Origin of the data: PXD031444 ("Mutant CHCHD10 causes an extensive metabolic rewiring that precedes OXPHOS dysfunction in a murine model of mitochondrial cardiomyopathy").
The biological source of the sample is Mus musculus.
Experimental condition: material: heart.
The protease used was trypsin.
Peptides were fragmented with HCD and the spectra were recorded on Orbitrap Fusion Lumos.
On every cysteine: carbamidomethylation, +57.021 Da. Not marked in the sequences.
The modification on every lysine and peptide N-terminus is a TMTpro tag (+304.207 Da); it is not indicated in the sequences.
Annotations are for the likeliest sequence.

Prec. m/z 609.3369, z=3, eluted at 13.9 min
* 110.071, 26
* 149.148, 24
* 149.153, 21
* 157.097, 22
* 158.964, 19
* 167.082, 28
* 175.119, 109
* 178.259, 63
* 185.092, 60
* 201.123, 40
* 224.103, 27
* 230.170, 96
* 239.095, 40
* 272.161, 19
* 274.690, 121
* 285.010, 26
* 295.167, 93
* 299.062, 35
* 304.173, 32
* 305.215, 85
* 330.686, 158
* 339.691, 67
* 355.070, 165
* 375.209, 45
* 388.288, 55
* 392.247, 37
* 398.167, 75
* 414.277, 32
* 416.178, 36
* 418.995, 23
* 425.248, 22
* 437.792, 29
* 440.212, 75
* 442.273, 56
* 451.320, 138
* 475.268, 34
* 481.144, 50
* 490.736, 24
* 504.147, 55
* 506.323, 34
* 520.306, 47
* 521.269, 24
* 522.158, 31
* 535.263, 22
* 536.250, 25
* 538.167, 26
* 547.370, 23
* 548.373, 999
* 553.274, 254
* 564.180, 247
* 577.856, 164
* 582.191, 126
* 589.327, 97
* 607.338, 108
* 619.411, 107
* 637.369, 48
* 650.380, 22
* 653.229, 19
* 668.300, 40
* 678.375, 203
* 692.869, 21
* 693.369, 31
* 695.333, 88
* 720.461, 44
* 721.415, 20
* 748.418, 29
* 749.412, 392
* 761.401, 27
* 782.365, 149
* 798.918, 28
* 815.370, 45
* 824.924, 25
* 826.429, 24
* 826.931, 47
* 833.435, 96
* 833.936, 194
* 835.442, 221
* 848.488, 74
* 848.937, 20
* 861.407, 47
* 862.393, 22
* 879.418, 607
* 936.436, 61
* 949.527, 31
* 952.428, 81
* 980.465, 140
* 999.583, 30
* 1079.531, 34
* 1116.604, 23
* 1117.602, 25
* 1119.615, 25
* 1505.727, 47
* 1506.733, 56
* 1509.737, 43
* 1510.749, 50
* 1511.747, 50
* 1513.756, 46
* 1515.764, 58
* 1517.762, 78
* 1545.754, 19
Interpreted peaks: 175.119 (y1); 553.274 (y4); 668.300 (y5); 815.370 (y6); 952.428 (y7); 692.869 (y8 2+); 442.273 (b1); 437.792 (b2 2+); 506.323 (b3 2+); 637.369 (b5 2+); 535.263 (y4-H2O); 536.250 (y4-NH3); 414.277 (a1); 110.071 (imm H); 305.215 (tag ion); 693.369 (y8 2+ isotope)
Ranked matches:
1. HKHFDQSYR (90%)
PTMs: only the fixed ones
Molecular formula: C70[13C]14H126N20[15N]4O21
Monoisotopic mass: 1824.9880 Da
Mass error: +0.5 ppm
Share of listed intensity explained: 12%
Backbone bonds with an ion: 6 of 8
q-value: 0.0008
From protein: Myomesin 2 (Myom2, Q14BI5)
Species: Mus musculus
Measured neutral mass: 1824.989 Da
Probable co-eluting peptide: SQSAAVTPSSSTSSAR [z=3] - 520.306 (b2); 521.269 (y5); 607.338 (b3); 678.375 (b4); 695.333 (y7); 749.412 (b5); 782.365 (y8); 879.418 (y9); 949.527 (b7); 980.465 (y10); 1079.531 (y11)